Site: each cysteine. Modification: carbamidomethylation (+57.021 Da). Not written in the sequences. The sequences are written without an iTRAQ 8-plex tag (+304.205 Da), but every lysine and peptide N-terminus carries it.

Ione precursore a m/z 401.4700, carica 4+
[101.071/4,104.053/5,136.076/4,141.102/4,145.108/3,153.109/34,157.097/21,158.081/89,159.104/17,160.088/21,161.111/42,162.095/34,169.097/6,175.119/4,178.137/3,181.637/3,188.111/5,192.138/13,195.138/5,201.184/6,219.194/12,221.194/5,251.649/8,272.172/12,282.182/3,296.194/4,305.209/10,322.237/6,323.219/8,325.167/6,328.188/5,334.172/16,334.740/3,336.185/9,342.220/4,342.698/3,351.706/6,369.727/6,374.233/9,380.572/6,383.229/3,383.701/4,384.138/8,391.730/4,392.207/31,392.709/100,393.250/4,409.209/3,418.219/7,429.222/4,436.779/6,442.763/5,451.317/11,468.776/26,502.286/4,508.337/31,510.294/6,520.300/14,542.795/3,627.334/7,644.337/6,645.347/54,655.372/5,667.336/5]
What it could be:
  SQM[+15.9949]PALM[+15.9949]GK (90%)
PTMs: oxidation on M3 and oxidation on M7 | Calculated mass: 1601.8731 Da | Precursor error: -13.8 ppm | Cleavages seen: 5 of 8 | Protein: Calmodulin (PHATRDRAFT_30394, B7GAU1) | Position in protein: 321-329 | Species: Phaeodactylum tricornutum | Residues whose order the peaks leave open: S1-Q2, P4-L6
Explained peaks:
ion	m/z
immonium Q	101.07
immonium M	104.05
intact tag	305.21
y3²⁺	328.19
y6-CH4SO²⁺	436.78
y1	451.32
y6²⁺	468.78
b2-H2O	502.29
y2	508.34
b2	520.30
y3	655.37
b3	667.34

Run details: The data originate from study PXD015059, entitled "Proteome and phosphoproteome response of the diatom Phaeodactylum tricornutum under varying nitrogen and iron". Source organism: Phaeodactylum tricornutum. Recorded for this sample: material: cells. Proteins were subjected to digestion with trypsin. Source instrument: LTQ Orbitrap Velos.